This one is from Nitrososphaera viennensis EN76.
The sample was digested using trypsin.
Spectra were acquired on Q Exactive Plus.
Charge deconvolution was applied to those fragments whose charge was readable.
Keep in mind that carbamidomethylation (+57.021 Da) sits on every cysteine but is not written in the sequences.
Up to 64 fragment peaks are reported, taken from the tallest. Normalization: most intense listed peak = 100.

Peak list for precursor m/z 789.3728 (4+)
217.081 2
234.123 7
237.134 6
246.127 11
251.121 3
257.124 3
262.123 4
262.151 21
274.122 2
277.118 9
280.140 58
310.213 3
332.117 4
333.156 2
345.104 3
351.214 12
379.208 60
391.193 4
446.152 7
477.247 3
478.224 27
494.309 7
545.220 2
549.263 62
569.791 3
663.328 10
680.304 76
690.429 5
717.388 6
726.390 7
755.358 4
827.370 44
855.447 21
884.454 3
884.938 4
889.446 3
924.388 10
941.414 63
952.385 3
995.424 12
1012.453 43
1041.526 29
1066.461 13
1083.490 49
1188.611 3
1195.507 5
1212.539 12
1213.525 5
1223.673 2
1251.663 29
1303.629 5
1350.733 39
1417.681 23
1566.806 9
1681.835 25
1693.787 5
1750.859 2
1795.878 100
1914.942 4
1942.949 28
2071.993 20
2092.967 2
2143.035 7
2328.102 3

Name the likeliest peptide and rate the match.
AAHVPIEHWPIVTDDNFEAANFMASESR (0.99)

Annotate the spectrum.
217.081 -> internal TD | 237.134 -> internal HV | 257.124 -> internal AAN | 262.151 -> y2 | 277.118 -> internal FE | 280.140 -> b3 | 310.213 -> internal VPI | 333.156 -> internal ANF | 345.104 -> internal DDN | 351.214 -> a4 | 379.208 -> b4 | 391.193 -> y3 | 446.152 -> internal TDDN | 477.247 -> internal PIEH | 478.224 -> y4 | 549.263 -> y5 | 569.791 -> b10^2+ | 663.328 -> internal PIEHW | 680.304 -> y6 | 717.388 -> b13-H2O^2+ | 726.390 -> b13^2+ | 827.370 -> y7 | 855.447 -> b8 | 924.388 -> y8-NH3 | 941.414 -> y8 | 995.424 -> y9-NH3 | 1012.453 -> y9 | 1041.526 -> b9 | 1066.461 -> y10-NH3 | 1083.490 -> y10 | 1195.507 -> y11-NH3 | 1212.539 -> y11 | 1223.673 -> a11 | 1251.663 -> b11 | 1350.733 -> b12 | 1566.806 -> b14 | 1681.835 -> b15 | 1795.878 -> b16 | 1914.942 -> a17 | 1942.949 -> b17 | 2071.993 -> b18 | 2143.035 -> b19 | 2328.102 -> b21